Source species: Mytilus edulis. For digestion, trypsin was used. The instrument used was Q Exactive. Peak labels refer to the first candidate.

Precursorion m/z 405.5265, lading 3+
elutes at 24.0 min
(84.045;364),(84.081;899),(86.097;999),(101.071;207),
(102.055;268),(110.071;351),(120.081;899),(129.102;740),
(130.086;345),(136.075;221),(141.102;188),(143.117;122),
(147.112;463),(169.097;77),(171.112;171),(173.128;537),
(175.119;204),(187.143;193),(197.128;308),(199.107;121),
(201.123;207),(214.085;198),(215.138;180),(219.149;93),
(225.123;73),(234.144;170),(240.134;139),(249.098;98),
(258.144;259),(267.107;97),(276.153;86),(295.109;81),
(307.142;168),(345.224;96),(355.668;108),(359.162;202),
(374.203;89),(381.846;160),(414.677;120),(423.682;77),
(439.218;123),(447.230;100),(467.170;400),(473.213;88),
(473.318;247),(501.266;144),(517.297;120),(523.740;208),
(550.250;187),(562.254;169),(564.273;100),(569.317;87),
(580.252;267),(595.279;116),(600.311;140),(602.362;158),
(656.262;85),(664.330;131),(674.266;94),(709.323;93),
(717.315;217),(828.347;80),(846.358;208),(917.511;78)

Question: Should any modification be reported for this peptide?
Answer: Yes. Mods: carbamidomethylation on C8 and carbamidomethylation on C9.

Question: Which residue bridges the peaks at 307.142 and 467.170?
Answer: Difference 160.028, in line with cysteine (C) with carbamidomethylation (residue mass 160.031).

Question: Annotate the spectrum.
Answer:
| m/z | ion |
|---|---|
| 84.045 | imm. E-H2O |
| 84.081 | imm. K-NH3 |
| 86.097 | imm. L/I |
| 102.055 | imm. E |
| 110.071 | imm. H |
| 129.102 | y1-H2O |
| 130.086 | y1-NH3 |
| 141.102 | a2 |
| 147.112 | y1 |
| 169.097 | b2 |
| 307.142 | y2 |
| 359.162 | y5²⁺ |
| 381.846 | y9³⁺ |
| 414.677 | y6-H2O²⁺ |
| 423.682 | y6²⁺ |
| 467.170 | y3 |
| 473.213 | y7²⁺ |
| 523.740 | y8²⁺ |
| 564.273 | int PTVEH |
| 580.252 | y4 |
| 717.315 | y5 |
| 828.347 | y6-H2O |
| 846.358 | y6 |

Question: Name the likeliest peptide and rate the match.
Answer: APTVEHIC[+57.0215]C[+57.0215]K
Estimated probability: 99%